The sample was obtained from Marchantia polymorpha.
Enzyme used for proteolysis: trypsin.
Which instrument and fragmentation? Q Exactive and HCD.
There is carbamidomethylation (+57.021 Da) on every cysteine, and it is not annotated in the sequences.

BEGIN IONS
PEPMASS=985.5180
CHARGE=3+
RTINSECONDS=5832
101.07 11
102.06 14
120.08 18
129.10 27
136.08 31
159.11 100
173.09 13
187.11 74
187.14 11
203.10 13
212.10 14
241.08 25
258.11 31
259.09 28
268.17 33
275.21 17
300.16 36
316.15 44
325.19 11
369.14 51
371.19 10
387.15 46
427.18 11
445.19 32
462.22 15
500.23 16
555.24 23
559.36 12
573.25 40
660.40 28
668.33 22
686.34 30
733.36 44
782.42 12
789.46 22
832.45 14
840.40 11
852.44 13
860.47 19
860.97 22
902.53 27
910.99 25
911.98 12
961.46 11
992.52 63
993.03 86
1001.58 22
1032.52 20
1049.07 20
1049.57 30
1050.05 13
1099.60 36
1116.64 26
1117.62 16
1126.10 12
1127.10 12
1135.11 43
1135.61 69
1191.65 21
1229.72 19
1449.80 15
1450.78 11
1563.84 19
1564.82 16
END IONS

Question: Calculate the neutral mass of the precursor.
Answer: It comes to 2953.532 Da, via (m/z − 1.00728) × 3.

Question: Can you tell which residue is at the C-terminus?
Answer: K, that is, lysine.

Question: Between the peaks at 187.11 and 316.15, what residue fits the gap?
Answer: The match is glutamate (E): gap 129.04, residue mass 129.04.

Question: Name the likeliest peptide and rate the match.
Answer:
1. SVEEQIATIYTGVNGYLDVLETGQVKK: 99%

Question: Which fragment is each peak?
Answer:
* 159.11 = a2
* 993.03 = y18++ iso1
* 187.11 = b2
* 1135.61 = y21++ iso1
* 992.52 = y18++
* 369.14 = EEQ-H2O internal
* 387.15 = EEQ internal
* 316.15 = b3
* 1135.11 = y21++
* 573.25 = b5
* 1099.60 = y20++
* 445.19 = b4
* 136.08 = immonium Y
* 258.11 = EQ internal
* 686.34 = b6
* 660.40 = y6
* 259.09 = EE internal
* 129.10 = y1-H2O
* 902.53 = y8
* 1116.64 = y10
* 910.99 = y17++
* 241.08 = EE-H2O internal
* 555.24 = b5-H2O
* 860.97 = y16++ iso1
* 668.33 = b6-H2O
* 789.46 = y7
* 1191.65 = y22++
* 1049.07 = y19++
* 1229.72 = y11
* 1563.84 = y14
* 860.47 = y16++
* 275.21 = y2
* 500.23 = EEQI internal
* 1449.80 = y13
* 102.06 = immonium E
* 173.09 = AT internal
* 1126.10 = y21-H2O++
* 559.36 = y5
* 782.42 = y14++
* 101.07 = immonium Q
* 427.18 = b4-H2O
* 840.40 = b8-H2O
* 371.19 = EQI internal

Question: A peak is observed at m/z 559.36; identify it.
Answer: The identity of the m/z 559.36 peak is y5: the last 5 residues (GQVKK), charge 1+.

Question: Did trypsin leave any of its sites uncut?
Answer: 1 in total, after K26.

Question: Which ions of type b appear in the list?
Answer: b2, b3, b4, b5 and b6.